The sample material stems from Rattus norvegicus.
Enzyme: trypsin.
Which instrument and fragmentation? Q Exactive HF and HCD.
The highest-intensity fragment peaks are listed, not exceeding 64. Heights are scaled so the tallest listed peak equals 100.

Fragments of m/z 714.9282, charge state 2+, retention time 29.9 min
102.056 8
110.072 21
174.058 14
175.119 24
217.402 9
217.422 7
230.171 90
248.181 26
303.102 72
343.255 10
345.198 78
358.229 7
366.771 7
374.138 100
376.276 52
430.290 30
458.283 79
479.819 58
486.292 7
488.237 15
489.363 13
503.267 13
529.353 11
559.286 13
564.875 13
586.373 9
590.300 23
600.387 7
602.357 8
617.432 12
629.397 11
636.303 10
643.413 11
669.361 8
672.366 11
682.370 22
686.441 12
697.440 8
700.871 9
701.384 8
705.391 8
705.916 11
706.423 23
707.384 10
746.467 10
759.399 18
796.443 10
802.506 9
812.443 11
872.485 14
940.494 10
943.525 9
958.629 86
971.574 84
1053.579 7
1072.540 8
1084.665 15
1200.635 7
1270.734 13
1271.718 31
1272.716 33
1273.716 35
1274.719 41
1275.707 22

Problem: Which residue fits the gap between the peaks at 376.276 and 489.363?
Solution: The gap is 113.087, which matches leucine or isoleucine (L/I), residue mass 113.084.

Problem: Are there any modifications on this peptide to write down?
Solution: Yes. Modification list: a TMT 6/10/11-plex tag on the N-terminus and a TMT 6/10/11-plex tag on K8.

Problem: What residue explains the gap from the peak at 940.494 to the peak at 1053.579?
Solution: Peak-to-peak difference 113.085; matches leucine or isoleucine (L/I), residue mass 113.084.

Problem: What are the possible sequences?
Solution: [TMT6plex]-DIPQEQLK[TMT6plex], probability 0.99

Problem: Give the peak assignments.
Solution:
102.056	imm E
230.171	cleaved tag
345.198	b1
376.276	y1
430.290	a2
458.283	b2
486.292	y6²⁺
489.363	y2
600.387	y3-NH3
705.916	parent-H2O²⁺
706.423	parent-NH3²⁺
746.467	y4
812.443	b5
940.494	b6
971.574	y6
1053.579	b7
1084.665	y7

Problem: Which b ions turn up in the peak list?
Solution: b1, b2, b5, b6 and b7.